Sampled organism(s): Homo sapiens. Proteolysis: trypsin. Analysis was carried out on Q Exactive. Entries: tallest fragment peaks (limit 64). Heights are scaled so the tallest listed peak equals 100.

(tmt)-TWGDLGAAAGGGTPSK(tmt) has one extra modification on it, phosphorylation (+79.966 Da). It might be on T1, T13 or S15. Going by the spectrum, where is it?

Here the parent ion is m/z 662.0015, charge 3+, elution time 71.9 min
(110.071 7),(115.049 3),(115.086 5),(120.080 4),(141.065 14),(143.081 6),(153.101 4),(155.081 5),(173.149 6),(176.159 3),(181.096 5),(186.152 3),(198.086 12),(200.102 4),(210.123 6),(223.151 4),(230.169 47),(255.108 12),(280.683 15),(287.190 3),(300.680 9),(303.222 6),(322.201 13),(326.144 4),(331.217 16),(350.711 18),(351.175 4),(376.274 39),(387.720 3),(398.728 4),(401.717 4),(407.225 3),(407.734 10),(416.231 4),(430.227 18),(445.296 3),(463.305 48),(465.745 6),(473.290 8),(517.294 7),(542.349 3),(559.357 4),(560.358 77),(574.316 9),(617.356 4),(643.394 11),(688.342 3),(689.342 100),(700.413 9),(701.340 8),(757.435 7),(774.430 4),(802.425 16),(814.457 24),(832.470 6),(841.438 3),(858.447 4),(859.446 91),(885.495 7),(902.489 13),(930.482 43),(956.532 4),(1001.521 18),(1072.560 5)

The modification is assigned to T13: (tmt)-TWGDLGAAAGGGT(ph)PSK(tmt). y3 2+ at 280.683, y2 at 463.305 and y3 at 560.358 can be matched with the modification on T13, but not with it on S15. T13 accounts for b4 at 689.342, b6 at 859.446 and b7 at 930.482, which T1 cannot do.

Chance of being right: 0.99
Identified fragments: 376.27 y1, 463.31 y2, 560.36 y3, 280.68 y3 2+, 331.22 b1, 517.29 b2, 574.32 b3, 689.34 b4, 802.43 b5, 859.45 b6, 930.48 b7, 1001.52 b8, 1072.56 b9, 445.30 y2-H2O, 223.15 y2-H2O 2+, 542.35 y3-H2O, 643.39 y4-H3PO4, 322.20 y4-H3PO4 2+, 700.41 y5-H3PO4, 350.71 y5-H3PO4 2+, 757.44 y6-H3PO4, 814.46 y7-H3PO4, 407.73 y7-H3PO4 2+, 885.50 y8-H3PO4, 956.53 y9-H3PO4, 841.44 b6-H2O, 303.22 a1, 774.43 a5, 902.49 a7, 115.05 internal GG, 115.09 internal AA-CO, 143.08 internal AA, 200.10 internal GAA, 230.17 tag ion